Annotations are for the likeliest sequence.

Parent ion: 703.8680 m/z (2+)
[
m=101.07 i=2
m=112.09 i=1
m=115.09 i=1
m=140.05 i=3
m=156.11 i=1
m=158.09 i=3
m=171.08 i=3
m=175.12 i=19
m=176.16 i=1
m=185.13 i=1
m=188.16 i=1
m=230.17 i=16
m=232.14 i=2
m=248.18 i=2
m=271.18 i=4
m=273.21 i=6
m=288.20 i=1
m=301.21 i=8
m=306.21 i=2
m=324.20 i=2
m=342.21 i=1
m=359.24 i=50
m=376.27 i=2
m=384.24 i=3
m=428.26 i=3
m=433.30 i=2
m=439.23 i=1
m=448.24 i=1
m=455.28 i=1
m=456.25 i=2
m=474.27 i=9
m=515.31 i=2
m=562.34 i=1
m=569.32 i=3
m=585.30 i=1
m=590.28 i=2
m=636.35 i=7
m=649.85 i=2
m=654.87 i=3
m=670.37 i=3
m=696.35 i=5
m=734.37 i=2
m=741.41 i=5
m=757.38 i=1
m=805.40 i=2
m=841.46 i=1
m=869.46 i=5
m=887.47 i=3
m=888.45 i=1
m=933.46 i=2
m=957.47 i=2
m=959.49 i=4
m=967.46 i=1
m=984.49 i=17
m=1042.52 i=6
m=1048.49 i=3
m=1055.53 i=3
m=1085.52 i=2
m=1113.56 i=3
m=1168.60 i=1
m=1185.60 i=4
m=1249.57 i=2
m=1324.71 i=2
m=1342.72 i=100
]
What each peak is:
y1 +R	175.12
y2 +L	288.20
y3 +A	359.24
y4 +N(deam)	474.27
y8	888.45
y9 +A	959.49
b1 +(tmt)-A	301.21
b2 +M(ox)	448.24
b5 +ANT	734.37
b6 +A	805.40
b7 +Q	933.46
b8 +N(deam)	1048.49
y1-NH3	158.09
y2-NH3	271.18
y3-NH3	342.21
y4-H2O	456.25
y5-NH3	585.30
y7-NH3	757.38
y10-CH4SO	1042.52
b2-CH4SO	384.24
b3-CH4SO	455.28
b4-CH4SO	569.32
b5-CH4SO	670.37
b6-CH4SO	741.41
b7-CH4SO	869.46
b8-CH4SO	984.49
b9-CH4SO	1055.53
a1	273.21
immonium Q	101.07
immonium R-NH3	112.09
cleaved tag	230.17
Call: (tmt)-AM(ox)ANTAQN(deam)ALR, 99%
Formula: C54[13C]4H100N17[15N]O20S
Mass error: +2.0 ppm
Share of listed intensity explained: 52%
Backbone bonds with an ion: 9 of 10
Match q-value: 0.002
Measured neutral mass: 1405.721 Da

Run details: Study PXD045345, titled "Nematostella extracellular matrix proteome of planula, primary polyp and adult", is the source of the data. The sample analysed here came from Nematostella vectensis. Experimental condition: material: decellularized mesoglea (extracellular matrix). Protease used: trypsin. Acquisition instrument: Q Exactive.